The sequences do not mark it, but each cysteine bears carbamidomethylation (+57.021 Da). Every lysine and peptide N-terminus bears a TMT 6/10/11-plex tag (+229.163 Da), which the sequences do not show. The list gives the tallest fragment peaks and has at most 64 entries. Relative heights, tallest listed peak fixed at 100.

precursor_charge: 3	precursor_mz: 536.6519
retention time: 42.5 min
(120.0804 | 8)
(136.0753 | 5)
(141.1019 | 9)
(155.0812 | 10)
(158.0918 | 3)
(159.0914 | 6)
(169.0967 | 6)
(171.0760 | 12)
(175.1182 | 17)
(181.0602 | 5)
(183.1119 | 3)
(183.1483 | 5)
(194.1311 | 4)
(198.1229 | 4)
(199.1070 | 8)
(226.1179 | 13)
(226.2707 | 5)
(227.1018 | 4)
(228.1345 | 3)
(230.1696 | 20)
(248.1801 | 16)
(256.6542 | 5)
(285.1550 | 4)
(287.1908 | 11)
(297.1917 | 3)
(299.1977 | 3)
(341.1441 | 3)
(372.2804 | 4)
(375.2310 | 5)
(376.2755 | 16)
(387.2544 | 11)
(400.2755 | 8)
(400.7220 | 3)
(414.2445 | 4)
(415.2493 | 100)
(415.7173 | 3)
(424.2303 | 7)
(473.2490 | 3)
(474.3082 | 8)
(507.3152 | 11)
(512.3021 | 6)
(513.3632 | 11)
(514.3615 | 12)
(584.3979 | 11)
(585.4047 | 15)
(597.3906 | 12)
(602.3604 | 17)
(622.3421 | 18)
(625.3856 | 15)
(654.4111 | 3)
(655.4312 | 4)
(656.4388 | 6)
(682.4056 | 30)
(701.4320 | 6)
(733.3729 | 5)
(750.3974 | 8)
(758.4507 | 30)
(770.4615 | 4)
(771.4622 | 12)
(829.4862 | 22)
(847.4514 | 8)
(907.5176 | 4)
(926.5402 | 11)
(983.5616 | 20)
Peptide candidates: {"GQPLGPAGVQVSLR": "99%"}
PTMs: only the fixed ones
Chemical formula: C68[13C]4H123N20[15N]O20
Calculated monoisotopic mass: 1606.9358 Da
Intensity explained: 59%
Backbone bonds with an ion: 11 of 13
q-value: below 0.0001
Measured neutral mass: 1606.934 Da
Residues whose order the peaks leave open: Q10-V11, S12-L13
Annotated peaks: internal PA-CO = 141.1019; internal GP = 155.0812; y1-NH3 = 158.0918; internal PA = 169.0967; y1 = 175.1182; internal QP-CO = 198.1229; internal QP = 226.1179; internal VQ = 228.1345; intact tag = 230.1696; internal GVQ = 285.1550; b1 = 287.1908; y3 = 375.2310; a2 = 387.2544; b2 = 415.2493; b3 = 512.3021; a4 = 597.3906; y5 = 602.3604; b4 = 625.3856; a5 = 654.4111; b5 = 682.4056; y6 = 701.4320; y7 = 758.4507; y8 = 829.4862; b8 = 907.5176; y9 = 926.5402; y10 = 983.5616

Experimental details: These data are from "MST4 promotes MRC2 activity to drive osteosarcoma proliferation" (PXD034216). The biological source of the sample is Homo sapiens. Sample conditions: strain: SaOS-2; material: osteosarcoma cells; tmt mix: MST4 overexpression and empty vector control, three replicates each. Peptides were generated by digestion with trypsin. Tandem mass spectra were obtained on Orbitrap Fusion by means of HCD fragmentation.